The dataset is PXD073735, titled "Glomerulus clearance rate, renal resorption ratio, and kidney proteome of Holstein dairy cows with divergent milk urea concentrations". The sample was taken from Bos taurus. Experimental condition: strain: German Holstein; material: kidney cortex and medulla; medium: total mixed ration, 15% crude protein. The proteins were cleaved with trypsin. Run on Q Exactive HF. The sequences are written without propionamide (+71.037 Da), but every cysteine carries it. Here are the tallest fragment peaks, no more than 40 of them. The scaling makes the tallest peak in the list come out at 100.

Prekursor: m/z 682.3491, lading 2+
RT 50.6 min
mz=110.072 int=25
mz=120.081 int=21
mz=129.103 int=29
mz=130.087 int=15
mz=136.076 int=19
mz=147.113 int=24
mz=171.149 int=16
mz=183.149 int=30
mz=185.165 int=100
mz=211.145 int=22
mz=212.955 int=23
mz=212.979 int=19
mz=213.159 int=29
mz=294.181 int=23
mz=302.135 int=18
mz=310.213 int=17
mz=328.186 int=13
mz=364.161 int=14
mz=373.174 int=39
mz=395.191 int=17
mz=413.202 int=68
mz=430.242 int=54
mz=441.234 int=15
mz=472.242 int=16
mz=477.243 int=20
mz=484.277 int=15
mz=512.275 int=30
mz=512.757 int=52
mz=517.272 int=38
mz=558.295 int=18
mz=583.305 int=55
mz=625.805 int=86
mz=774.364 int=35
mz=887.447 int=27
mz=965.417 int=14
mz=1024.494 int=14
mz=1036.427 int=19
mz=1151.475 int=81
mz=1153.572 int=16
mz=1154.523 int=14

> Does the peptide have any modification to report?
Negative.

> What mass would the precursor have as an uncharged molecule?
Neutral mass = 2 × (m/z − 1.00728) = 1362.684 Da.

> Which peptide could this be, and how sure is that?
IPEHLTDTYFK, 0.99

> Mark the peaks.
y10++ at 625.805, y8++ at 512.757, y6 at 774.364, a2 at 183.149, y1-H2O at 129.103, y7 at 887.447, imm H at 110.072, y1 at 147.113, y2 at 294.181, b2 at 211.145, imm F at 120.081, b4 at 477.243, imm Y at 136.076, y4 at 558.295, y9 at 1153.572, y1-NH3 at 130.087, PEH internal at 364.161, y8 at 1024.494

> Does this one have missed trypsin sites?
The peptide contains none.

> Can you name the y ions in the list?
y1, y2, y4, y6, y7, y8, y9 and y10.

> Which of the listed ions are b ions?
b2 and b4.